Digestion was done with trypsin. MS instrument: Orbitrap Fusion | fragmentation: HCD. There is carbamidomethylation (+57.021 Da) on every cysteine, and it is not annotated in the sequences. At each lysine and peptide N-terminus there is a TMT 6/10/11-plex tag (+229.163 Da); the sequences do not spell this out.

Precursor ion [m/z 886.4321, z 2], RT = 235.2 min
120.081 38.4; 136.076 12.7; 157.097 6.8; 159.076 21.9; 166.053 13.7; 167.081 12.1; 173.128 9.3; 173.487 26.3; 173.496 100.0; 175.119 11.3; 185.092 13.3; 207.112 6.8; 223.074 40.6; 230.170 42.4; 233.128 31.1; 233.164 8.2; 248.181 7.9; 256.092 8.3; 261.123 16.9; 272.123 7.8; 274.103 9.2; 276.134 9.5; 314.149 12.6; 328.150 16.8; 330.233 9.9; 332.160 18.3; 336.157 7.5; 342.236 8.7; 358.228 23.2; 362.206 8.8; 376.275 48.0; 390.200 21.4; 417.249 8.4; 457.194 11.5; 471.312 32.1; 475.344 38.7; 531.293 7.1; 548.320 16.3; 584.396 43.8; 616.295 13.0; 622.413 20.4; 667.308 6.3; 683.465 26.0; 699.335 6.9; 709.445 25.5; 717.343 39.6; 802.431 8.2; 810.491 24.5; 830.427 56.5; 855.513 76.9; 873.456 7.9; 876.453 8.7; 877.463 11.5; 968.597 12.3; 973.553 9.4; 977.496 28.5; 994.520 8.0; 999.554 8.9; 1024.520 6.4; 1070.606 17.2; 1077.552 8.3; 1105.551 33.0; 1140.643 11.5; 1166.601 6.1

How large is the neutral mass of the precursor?
The neutral mass is 1770.850 Da, from (m/z − 1.00728) × 2.

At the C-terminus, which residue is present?
It is methionine (M).

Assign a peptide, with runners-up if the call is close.
CPETLFQPSFIGM(+15.99)
How sure: high, 99%
Also possible: none in contention

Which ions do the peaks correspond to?
166.053: y1 | 223.074: y2 | 336.157: y3 | 667.308: y6 | 390.200: b1 | 616.295: b3 | 717.343: b4 | 830.427: b5 | 977.496: b6 | 1105.551: b7 | 159.076: y2-CH4SO | 699.335: b4-H2O | 362.206: a1 | 802.431: a5 | 1077.552: a7 | 314.149: internal PSF-H2O | 328.150: internal PET | 332.160: internal PSF | 120.081: imm(F) | 230.170: tag ion